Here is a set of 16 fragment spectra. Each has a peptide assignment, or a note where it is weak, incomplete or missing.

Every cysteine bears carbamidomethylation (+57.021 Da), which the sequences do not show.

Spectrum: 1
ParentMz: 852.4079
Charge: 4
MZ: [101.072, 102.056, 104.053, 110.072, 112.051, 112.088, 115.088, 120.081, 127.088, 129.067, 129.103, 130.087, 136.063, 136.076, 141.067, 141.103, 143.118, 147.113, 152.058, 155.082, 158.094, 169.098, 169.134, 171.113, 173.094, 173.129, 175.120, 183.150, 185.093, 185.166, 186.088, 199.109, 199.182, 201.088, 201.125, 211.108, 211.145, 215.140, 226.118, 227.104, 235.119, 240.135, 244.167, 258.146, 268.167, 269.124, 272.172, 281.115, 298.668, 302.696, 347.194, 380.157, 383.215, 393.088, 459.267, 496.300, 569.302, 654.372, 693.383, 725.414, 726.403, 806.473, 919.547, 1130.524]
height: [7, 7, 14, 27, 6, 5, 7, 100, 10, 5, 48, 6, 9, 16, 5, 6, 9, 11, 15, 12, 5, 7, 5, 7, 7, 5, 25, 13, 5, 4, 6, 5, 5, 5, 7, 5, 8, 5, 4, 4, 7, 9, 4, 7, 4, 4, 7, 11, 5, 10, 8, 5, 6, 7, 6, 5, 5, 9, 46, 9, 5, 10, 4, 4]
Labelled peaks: immonium F (120.081) | y6 (693.383) | immonium H (110.072) | y1 (175.120) | immonium M (104.053) | int LP-CO (183.150) | b2 (155.082) | a2 (127.088) | y7 (806.473) | int AV-CO (143.118) | int LP (211.145) | y6^2 (347.194) | immonium Q (101.072) | int AV (171.113) | int PH (235.119) | int GQ (186.088) | y4 (459.267) | immonium R-NH3 (112.088) | int GA (129.067) | y1-NH3 (158.094) | y5^2 (298.668) | b5-NH3 (380.157) | y8 (919.547) | b3 (269.124)
Possible peptides:
1. GPNGALPHRPNSFAGAMGGS(+79.97)AVDDMLLPHGQVR	50%
2. GPNGALPHRPNS(+79.97)FAGAMGGSAVDDMLLPHGQVR	40%
Same sequence; the site is what is uncertain.

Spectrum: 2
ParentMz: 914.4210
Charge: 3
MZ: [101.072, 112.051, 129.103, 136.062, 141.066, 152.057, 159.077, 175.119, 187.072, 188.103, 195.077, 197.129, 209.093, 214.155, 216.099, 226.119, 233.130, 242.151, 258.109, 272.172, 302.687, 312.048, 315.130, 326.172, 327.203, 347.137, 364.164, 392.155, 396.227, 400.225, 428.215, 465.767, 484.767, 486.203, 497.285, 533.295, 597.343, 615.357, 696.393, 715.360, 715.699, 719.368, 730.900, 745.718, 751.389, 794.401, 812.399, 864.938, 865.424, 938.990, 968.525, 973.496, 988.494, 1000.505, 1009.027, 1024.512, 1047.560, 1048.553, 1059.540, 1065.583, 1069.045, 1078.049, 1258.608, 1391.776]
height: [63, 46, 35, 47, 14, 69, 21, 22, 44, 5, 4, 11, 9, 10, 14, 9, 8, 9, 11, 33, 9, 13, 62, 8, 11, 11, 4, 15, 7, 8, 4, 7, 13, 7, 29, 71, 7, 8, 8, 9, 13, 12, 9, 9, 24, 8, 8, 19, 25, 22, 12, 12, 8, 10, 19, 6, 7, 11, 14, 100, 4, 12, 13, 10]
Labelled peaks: y9 (1065.583) | y9^2 (533.295) | immonium Q (101.072) | b3 (315.130) | b2 (187.072) | y2 (272.172) | y1 (175.119) | y17-H3PO4^2 (938.990) | a2 (159.077) | y8^2 (484.767) | y8 (968.525) | int PTK (327.203) | y9-NH3 (1048.553) | y12 (1391.776) | y13-H3PO4^2 (730.900) | y12^2 (696.393) | y5 (615.357) | y9-H2O (1047.560) | y10^2 (597.343) | b4 (428.215)
Possible peptides:
1. GEQLTAS(+79.97)PTSMS(+79.97)PTKPPQQSQKPR	75%
2. GEQLT(+79.97)ASPTSMS(+79.97)PTKPPQQSQKPR	15%
Same sequence; the site is what is uncertain.

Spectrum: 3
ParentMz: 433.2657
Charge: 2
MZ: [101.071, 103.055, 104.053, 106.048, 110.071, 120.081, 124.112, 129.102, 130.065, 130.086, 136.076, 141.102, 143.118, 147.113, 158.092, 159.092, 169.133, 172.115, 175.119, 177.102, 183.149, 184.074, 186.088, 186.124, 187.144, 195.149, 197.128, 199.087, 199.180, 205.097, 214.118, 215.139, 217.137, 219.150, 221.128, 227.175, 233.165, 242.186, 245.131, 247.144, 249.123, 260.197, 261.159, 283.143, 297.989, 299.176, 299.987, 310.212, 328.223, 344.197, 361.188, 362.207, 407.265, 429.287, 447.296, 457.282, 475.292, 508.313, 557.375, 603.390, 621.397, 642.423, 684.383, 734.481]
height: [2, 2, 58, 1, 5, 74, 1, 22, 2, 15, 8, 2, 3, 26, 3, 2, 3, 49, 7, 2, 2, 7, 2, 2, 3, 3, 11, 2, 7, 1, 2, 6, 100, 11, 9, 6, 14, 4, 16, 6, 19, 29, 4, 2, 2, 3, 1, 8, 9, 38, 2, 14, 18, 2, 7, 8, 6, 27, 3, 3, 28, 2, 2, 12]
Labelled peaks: a2 (217.137) | immonium F (120.081) | immonium M (104.053) | int ITF-H2O (344.197) | y2 (260.197) | y5 (621.397) | y4 (508.313) | y1 (147.113) | y1-H2O (129.102) | int TF (249.123) | y3 (407.265) | b2 (245.131) | y1-NH3 (130.086) | int ITF (362.207) | int FI-CO (233.165) | y6 (734.481) | int IT-H2O (197.128) | int TF-CO (221.128) | int LIT (328.223) | int LIT-H2O (310.212) | int LI-CO (199.180) | int LITF (475.292) | int LI (227.175) | int IT (215.139) | int FI (261.159) | y2-H2O (242.186) | int IT-CO (187.144) | y5-H2O (603.390)
Possible peptides:
1. MLITFIK	99%
Residues whose order the peaks leave open: none

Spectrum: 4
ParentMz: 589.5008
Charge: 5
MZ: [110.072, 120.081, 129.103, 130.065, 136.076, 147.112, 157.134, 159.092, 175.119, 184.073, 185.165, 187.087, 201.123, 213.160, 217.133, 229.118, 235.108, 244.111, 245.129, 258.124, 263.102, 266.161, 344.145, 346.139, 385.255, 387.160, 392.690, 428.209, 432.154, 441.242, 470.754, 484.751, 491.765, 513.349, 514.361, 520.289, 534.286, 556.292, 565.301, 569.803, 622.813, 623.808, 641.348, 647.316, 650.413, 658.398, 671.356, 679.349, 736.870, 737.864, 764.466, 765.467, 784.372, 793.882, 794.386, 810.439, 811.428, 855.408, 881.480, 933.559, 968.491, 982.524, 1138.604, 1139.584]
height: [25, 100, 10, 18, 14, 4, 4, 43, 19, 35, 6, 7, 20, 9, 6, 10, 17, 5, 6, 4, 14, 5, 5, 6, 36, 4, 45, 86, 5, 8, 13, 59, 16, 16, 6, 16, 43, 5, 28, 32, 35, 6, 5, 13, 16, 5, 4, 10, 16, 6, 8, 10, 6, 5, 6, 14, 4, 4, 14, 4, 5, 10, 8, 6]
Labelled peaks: immonium F (120.081) | b7^2 (428.209) | b8^2 (484.751) | b6^2 (392.690) | immonium W (159.092) | b9^2 (534.286) | y3 (385.255) | y10^2 (622.813) | b10^2 (569.803) | y9^2 (565.301) | immonium H (110.072) | int DI-CO (201.123) | y1 (175.119) | int DF-CO (235.108) | y5 (650.413) | y8^2 (491.765) | y12^2 (736.870) | y4 (513.349) | y6 (810.439) | int DF (263.102) | y7 (881.480) | b5 (647.316) | int DI (229.118) | y8 (982.524) | y11^2 (679.349) | int LV (213.160) | b10 (1138.604) | y7^2 (441.242) | b13^2 iso1 (794.386) | b6 (784.372) | int LV-CO (185.165) | y9-H2O^2 (556.292) | int DID (344.145) | b13^2 (793.882) | b8 (968.491) | int HK (266.161) | b7 (855.408) | b3 (387.160) | int AW (258.124)
Possible peptides:
1. RDDFIHALVAWFDIDFTACHKPIR	99%
Residues whose order the peaks leave open: R1-D3, F4-I5, W11-F12, P22-I23

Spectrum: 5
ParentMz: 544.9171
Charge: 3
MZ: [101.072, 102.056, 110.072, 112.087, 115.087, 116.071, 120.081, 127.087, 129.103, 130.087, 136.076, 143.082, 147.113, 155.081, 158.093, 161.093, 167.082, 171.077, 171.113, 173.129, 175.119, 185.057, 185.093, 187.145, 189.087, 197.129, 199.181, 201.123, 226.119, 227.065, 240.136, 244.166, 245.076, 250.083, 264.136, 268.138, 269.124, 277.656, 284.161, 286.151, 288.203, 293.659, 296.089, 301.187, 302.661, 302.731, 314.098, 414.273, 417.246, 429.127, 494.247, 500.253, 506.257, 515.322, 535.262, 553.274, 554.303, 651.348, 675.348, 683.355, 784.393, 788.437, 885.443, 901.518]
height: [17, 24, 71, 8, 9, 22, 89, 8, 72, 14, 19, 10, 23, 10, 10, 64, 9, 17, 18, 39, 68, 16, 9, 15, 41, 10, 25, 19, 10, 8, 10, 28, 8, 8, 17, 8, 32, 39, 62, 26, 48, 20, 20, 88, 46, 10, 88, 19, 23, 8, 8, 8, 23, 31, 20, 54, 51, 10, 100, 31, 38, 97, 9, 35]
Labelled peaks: immonium H (110.072) | y1 (175.119) | b5-H3PO4 (553.274) | y4 (554.303) | y2 (288.203) | y4^2 (277.656) | y6 (784.393) | b2-NH3 (269.124) | b2 (286.151) | a1 (102.056) | y3 (417.246) | y1-NH3 (158.093) | y7 (885.443) | immonium R-NH3 (112.087) | b2-H2O (268.138)
Possible peptides:
1. ERPST(+79.97)PTTEHELR	60%
2. ERPS(+79.97)TPTTEHELR	35%
Same sequence; the site is what is uncertain.

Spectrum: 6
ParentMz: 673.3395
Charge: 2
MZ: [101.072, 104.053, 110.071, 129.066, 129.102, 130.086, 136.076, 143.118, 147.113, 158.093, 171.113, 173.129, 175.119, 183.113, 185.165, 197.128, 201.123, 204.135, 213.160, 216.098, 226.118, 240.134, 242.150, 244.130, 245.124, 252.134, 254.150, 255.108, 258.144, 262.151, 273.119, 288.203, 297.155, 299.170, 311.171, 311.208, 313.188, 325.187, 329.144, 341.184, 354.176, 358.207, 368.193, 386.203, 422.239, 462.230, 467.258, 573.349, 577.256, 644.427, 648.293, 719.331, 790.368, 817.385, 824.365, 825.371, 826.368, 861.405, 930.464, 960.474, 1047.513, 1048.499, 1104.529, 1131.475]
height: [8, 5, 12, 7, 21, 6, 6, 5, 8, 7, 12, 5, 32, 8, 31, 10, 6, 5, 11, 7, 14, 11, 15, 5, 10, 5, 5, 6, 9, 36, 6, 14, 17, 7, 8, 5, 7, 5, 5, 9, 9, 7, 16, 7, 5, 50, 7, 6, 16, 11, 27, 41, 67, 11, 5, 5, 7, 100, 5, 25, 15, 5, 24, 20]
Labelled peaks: y9 (861.405) | y8 (790.368) | y4 (462.230) | y7 (719.331) | y2 (262.151) | y1 (175.119) | y6 (648.293) | y10 (960.474) | y12 (1104.529) | y5 (577.256) | b5-H2O (368.193) | b3 (242.150) | y11 (1047.513) | int GSV-H2O (226.118) | int LG (171.113) | int LGS-H2O (240.134) | y2-NH3 (245.124) | int LGS (258.144) | a2 (101.072) | b6-H2O (467.258) | int VAAA (313.188) | b5 (386.203) | y1-NH3 (158.093) | b2 (129.066) | a5 (358.207) | b4 (299.170) | int GSV (244.130) | int AAAD (329.144) | int LG-CO (143.118)
Possible peptides:
1. GALGSVAAAADAESR	99%
Residues whose order the peaks leave open: G1-A2, A12-E13

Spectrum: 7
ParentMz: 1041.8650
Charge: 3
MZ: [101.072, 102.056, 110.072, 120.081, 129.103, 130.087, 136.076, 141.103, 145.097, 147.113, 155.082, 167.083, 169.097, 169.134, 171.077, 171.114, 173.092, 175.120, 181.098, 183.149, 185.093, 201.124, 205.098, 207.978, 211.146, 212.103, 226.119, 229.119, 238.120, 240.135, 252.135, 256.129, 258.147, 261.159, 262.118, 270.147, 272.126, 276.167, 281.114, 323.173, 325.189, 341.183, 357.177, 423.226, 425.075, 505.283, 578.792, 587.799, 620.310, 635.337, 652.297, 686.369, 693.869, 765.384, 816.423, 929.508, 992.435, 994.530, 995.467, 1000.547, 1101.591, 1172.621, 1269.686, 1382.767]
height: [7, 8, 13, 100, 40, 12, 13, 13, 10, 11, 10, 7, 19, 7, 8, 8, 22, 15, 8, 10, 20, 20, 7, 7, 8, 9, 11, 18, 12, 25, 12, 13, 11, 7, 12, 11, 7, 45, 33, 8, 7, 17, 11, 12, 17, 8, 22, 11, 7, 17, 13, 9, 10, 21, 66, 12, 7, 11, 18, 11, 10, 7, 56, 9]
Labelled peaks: y7 (816.423) | y12 (1269.686) | y2 (276.167) | int PATA (341.183) | y12^2 (635.337) | y1 (175.120) | immonium H (110.072) | y8 (929.508) | int PAT-H2O (252.135) | int QLD (357.177) | y9 (1000.547) | int PAT (270.147) | y10 (1101.591) | y13 (1382.767) | immonium Q (101.072) | int PLN (325.189) | y11 (1172.621)
Possible peptides:
1. S(+79.97)STPPLNTPSHTQTLVLPATALPSQLDTR	25%
2. SSTPPLNT(+79.97)PSHTQTLVLPATALPSQLDTR	25%
3. SST(+79.97)PPLNTPSHTQTLVLPATALPSQLDTR	15%
4. SS(+79.97)TPPLNTPSHTQTLVLPATALPSQLDTR	10%
Same sequence; the site is what is uncertain.

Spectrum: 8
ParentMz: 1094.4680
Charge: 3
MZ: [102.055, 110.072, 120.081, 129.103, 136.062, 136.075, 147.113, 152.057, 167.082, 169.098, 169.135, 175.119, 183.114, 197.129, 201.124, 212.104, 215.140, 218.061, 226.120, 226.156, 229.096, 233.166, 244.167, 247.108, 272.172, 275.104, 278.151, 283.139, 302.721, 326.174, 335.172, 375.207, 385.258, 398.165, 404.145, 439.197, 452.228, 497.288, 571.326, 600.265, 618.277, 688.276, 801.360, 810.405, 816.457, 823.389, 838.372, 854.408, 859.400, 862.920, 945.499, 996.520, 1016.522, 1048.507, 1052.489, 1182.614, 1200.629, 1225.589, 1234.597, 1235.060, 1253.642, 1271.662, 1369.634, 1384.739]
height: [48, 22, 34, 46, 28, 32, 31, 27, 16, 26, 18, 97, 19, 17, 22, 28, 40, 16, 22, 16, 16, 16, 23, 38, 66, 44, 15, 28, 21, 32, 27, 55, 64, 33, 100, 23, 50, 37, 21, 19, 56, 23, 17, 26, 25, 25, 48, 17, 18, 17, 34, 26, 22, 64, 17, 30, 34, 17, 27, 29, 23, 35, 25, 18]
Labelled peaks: b3 (404.145) | y1 (175.119) | y9 (1048.507) | b5 (618.277) | y3 (452.228) | y7 (838.372) | immonium E (102.055) | b2 (275.104) | a2 (247.108) | int PNAD (398.165) | immonium Y (136.075) | y22-H3PO4^2 (1235.060) | int PNA (283.139) | b5-H2O (600.265)
Possible peptides:
1. (-17.03)-QYELTPNADMS(+79.97)KPSSRPTS(+79.97)PLPSSDYNR	20%
2. (-17.03)-QYELTPNADMSKPSS(+79.97)RPTS(+79.97)PLPSSDYNR	20%
3. (-17.03)-QYELTPNADMSKPSSRPT(+79.97)S(+79.97)PLPSSDYNR	15%
4. (-17.03)-QYELTPNADMSKPS(+79.97)SRPTS(+79.97)PLPSSDYNR	15%
Same sequence; the site is what is uncertain.

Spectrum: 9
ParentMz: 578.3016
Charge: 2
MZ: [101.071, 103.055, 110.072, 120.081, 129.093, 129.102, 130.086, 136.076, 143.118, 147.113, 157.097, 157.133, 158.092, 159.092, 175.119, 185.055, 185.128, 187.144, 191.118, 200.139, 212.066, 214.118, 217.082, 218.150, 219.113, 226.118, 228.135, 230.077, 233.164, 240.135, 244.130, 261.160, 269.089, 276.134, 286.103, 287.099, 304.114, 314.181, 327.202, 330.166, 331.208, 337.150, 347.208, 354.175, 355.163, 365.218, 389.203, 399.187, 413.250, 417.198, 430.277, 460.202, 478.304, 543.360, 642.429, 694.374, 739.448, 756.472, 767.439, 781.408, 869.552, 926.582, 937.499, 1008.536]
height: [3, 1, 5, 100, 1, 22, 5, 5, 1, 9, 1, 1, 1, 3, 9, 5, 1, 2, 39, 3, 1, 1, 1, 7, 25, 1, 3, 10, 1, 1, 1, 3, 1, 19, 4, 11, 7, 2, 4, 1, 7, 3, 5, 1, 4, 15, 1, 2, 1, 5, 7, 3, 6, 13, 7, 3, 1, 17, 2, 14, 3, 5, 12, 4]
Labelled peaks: immonium F (120.081) | a2 (191.118) | b2 (219.113) | y1-H2O (129.102) | b3 (276.134) | y3 (365.218) | y7 (781.408) | y9 (937.499) | y1 (147.113) | int SSE (304.114) | y2 (218.150) | y4 (478.304) | y3-H2O (347.208) | y1-NH3 (130.086) | int SSEI (417.198) | y10 (1008.536) | int SSE-H2O (286.103) | y2-H2O (200.139) | int IF (261.160) | y6 (694.374) | int AGV (228.135) | int IF-CO (233.164) | int GV (157.097) | int GVS-H2O (226.118) | int GVS (244.130) | int SE (217.082) | int SEI (330.166)
Possible peptides:
1. FAGVSSEIFAK	90%
Residues whose order the peaks leave open: S6-E7

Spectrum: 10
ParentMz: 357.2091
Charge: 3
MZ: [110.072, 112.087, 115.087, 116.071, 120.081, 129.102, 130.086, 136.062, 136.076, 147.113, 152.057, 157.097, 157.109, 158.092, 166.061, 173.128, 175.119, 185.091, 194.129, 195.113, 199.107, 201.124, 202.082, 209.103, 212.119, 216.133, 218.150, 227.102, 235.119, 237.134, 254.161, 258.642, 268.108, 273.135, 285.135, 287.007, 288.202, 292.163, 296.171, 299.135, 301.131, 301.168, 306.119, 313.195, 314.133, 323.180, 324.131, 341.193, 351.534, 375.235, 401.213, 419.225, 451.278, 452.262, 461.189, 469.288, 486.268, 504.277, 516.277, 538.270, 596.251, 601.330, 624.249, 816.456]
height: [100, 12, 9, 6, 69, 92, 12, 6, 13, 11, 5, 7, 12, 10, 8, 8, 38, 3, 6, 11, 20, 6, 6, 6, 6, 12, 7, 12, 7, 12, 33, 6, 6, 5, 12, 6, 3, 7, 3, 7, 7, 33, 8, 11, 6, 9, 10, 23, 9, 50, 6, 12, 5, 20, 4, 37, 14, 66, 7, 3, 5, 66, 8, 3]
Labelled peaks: y5 (601.330) | y4 (504.277) | y3 (375.235) | y1 (175.119) | b4 (469.288) | b2 (254.161) | y5^2 (301.168) | b3 (341.193) | b4-NH3 (452.262) | int PE-CO (199.107) | y4-H2O (486.268) | int PE (227.102) | immonium R-NH3 (112.087) | b2-NH3 (237.134) | int SK (216.133) | y1-H2O (157.109) | a3 (313.195) | y1-NH3 (158.092) | b3-H2O (323.180) | prec-NH3^3 (351.534) | int SL-CO (173.128) | int PS-CO (157.097) | y5-H2O^2 (292.163) | int SL (201.124) | int PES (314.133) | b4-H2O (451.278) | int PS (185.091) | y7 (816.456) | y2 (288.202)
Possible peptides:
1. RPSKPESLR	99%
Residues whose order the peaks leave open: R1-P2

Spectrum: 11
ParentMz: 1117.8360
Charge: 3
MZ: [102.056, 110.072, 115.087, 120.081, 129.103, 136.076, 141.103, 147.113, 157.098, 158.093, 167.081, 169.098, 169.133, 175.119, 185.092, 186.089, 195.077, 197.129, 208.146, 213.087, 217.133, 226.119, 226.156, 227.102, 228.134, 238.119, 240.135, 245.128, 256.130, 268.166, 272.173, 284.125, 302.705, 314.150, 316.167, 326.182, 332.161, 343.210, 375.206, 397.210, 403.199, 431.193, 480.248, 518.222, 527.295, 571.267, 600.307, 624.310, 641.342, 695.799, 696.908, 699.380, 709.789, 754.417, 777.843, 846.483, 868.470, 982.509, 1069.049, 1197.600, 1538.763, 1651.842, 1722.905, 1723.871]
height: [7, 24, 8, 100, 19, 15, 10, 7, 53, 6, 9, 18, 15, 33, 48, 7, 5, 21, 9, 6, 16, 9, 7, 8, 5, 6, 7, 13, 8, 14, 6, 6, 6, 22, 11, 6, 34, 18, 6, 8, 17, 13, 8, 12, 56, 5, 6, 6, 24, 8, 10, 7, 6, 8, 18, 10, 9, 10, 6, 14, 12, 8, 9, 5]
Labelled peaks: immonium F (120.081) | y5 (527.295) | a2 (157.098) | b2 (185.092) | b3 (332.161) | y1 (175.119) | y6 (641.342) | immonium H (110.072) | b3-H2O (314.150) | y3 (343.210) | int PA (169.098) | b4 (403.199) | int PF-CO (217.133) | immonium Y (136.076) | y11 (1197.600) | int PF (245.128) | int PFAD (431.193) | y15 (1538.763) | b5 (518.222) | int PFA (316.167) | y9 (982.509) | int PA-CO (141.103) | y17 (1722.905) | b2-H2O (167.081) | y8 (868.470) | int SPA (256.130) | y7 (754.417) | y16 (1651.842) | int SPA-H2O (238.119) | y6-NH3 (624.310) | b14-H3PO4^2 (709.789) | y3-NH3 (326.182) | y1-NH3 (158.093) | a4 (375.206) | int NL (228.134)
Possible peptides:
1. SPFADGTS(+79.97)NGSYDHLALGGNLSQNNLNPSPAR	45%
2. SPFADGTSNGS(+79.97)YDHLALGGNLSQNNLNPSPAR	30%
3. SPFADGT(+79.97)SNGSYDHLALGGNLSQNNLNPSPAR	20%
Same sequence; the site is what is uncertain.

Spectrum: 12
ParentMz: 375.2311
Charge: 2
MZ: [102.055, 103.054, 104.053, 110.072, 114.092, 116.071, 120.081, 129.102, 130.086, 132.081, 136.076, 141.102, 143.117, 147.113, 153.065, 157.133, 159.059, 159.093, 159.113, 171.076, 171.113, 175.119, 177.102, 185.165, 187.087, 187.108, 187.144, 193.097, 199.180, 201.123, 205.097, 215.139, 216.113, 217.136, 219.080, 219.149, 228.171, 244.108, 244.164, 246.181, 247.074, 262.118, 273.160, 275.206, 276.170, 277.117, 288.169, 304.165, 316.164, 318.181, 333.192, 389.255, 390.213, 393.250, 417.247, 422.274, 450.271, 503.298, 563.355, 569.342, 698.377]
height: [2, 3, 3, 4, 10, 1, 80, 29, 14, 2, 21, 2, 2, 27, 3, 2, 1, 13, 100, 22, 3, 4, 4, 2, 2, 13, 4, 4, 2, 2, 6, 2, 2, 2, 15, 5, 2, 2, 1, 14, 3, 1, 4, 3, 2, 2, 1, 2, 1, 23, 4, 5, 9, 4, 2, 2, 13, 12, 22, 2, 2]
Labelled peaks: a2 (159.113) | immonium F (120.081) | y1-H2O (129.102) | y1 (147.113) | int LGF (318.181) | y5 (563.355) | y2 (246.181) | y1-NH3 (130.086) | y4 (450.271) | b2 (187.108) | int GF (205.097) | int GF-CO (177.102) | y3 (393.250) | int LG (171.113) | y2-H2O (228.171) | int GFV (304.165) | int VLGF (417.247) | int LG-CO (143.117)
Possible peptides:
1. SVLGFVK	98%
Residues whose order the peaks leave open: S1-V2

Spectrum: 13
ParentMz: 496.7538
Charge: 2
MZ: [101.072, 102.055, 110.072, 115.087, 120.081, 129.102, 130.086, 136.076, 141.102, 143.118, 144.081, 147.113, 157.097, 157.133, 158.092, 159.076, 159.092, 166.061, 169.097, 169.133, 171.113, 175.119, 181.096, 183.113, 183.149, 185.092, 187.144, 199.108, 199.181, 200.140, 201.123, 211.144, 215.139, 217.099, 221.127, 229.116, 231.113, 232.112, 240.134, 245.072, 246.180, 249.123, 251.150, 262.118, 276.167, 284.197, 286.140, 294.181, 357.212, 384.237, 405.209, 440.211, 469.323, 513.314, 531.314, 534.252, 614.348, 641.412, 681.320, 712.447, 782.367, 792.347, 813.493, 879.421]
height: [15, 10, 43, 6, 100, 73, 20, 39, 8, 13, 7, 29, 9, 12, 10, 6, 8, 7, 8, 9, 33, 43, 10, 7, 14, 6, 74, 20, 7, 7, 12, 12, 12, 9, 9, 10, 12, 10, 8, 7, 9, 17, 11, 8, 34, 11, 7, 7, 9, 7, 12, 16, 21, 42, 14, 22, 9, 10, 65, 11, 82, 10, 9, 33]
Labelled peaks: immonium F (120.081) | y6 (782.367) | y5 (681.320) | y1 (175.119) | y2 (276.167) | y7 (879.421) | y4 (534.252) | y7^2 (440.211) | a2 (183.149) | y3 (405.209) | b2 (211.144) | a3 (284.197) | immonium E (102.055) | y1-NH3 (158.092) | b3-H2O (294.181)
Possible peptides:
1. IPTFEETR	99%
Residues whose order the peaks leave open: none

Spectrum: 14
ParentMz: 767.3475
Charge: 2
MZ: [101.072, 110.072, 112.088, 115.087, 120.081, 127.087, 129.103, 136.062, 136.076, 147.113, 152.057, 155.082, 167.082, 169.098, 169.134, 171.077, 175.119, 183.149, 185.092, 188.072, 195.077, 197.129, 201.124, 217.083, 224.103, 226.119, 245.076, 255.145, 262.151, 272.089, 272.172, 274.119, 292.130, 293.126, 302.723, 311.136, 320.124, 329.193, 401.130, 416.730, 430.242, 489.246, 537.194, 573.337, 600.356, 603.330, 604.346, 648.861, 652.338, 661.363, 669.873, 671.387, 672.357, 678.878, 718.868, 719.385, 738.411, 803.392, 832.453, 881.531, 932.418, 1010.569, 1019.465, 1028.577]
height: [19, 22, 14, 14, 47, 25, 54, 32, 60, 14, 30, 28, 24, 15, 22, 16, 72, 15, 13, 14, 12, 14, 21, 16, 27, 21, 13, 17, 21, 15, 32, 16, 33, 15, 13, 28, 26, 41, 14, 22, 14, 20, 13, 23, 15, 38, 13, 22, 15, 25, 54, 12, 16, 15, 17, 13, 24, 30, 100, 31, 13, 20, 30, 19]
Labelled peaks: y1 (175.119) | y2 (272.172) | y9 (881.531) | b2 (155.082) | b4-H3PO4 (311.136) | b3-H3PO4 (224.103) | a2 (127.087) | int PAG (226.119) | y10 (1010.569) | y2-NH3 (255.145) | y6 (600.356) | y4 (430.242) | immonium R-NH3 (112.088) | y7 (671.387)
Possible peptides:
1. GPS(+79.97)SDELPAGLASPR	65%
2. GPSS(+79.97)DELPAGLASPR	30%
Same sequence; the site is what is uncertain.

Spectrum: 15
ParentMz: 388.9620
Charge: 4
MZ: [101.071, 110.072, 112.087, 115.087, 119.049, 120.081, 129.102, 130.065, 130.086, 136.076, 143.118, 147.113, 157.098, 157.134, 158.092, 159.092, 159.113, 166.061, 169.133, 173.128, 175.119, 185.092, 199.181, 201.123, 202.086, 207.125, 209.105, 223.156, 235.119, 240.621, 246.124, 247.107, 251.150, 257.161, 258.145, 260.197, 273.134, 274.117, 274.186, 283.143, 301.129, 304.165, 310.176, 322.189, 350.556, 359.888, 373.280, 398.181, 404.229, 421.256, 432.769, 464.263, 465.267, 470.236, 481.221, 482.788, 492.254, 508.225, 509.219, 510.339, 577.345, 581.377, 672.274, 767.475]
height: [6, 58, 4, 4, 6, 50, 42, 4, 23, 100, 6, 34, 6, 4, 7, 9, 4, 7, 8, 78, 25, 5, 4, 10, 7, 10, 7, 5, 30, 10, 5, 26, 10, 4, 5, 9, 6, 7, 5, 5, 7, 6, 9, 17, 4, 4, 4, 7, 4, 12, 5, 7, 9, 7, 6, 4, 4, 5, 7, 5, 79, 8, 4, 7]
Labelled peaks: immonium Y (136.076) | immonium H (110.072) | y1-H2O (129.102) | y1 (147.113) | y1-NH3 (130.086) | int AHL (322.189) | int VAHL (421.256) | y2 (260.197) | y5 (581.377) | b4-NH3 (509.219) | y7 (767.475) | b2-H2O (274.117) | int YPH (398.181) | a1 (101.071) | y8^2 (432.769) | b4-H2O (508.225) | y4 (510.339) | int SVA (258.145) | y3 (373.280) | int PSVAH (492.254) | b5-NH3 (672.274)
Possible peptides:
1. QYPHYPSVAHLLK	99%
Residues whose order the peaks leave open: Q1-Y5, S7-V8

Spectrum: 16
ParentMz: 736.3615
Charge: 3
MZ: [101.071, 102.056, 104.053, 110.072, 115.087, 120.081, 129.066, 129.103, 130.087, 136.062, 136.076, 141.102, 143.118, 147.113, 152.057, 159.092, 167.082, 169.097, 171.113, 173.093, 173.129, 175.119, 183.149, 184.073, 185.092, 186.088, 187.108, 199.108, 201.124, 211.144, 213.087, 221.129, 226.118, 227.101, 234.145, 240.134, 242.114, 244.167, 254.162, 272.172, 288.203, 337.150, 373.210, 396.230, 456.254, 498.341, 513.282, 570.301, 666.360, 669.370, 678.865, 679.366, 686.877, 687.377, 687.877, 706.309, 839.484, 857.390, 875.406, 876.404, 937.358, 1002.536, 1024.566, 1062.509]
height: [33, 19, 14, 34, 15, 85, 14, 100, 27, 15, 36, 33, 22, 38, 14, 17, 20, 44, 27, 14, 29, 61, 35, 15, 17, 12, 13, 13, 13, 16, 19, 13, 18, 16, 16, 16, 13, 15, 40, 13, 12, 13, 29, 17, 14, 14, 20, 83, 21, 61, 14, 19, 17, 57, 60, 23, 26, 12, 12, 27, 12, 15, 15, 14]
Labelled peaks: y6 (570.301) | y1 (175.119) | y7 (669.370) | b2 (254.162) | immonium Y (136.076) | immonium Q (101.071) | b18^2 (876.404) | y9 (839.484) | y5 (513.282) | y11 (1024.566) | y4 (456.254) | int PGS (242.114) | b9-H3PO4 (875.406)
Possible peptides:
1. RPGSAYSSS(+79.97)PLGQGLVGGPPSR	30%
2. RPGS(+79.97)AYSSSPLGQGLVGGPPSR	20%
3. RPGSAYSS(+79.97)SPLGQGLVGGPPSR	15%
4. RPGSAYS(+79.97)SSPLGQGLVGGPPSR	15%
Same sequence; the site is what is uncertain.

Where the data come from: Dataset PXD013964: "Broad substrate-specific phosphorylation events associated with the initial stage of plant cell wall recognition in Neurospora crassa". The sample originates from Neurospora crassa. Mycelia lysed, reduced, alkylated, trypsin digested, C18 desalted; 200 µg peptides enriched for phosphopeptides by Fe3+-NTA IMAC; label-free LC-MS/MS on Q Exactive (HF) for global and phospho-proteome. Digest: trypsin.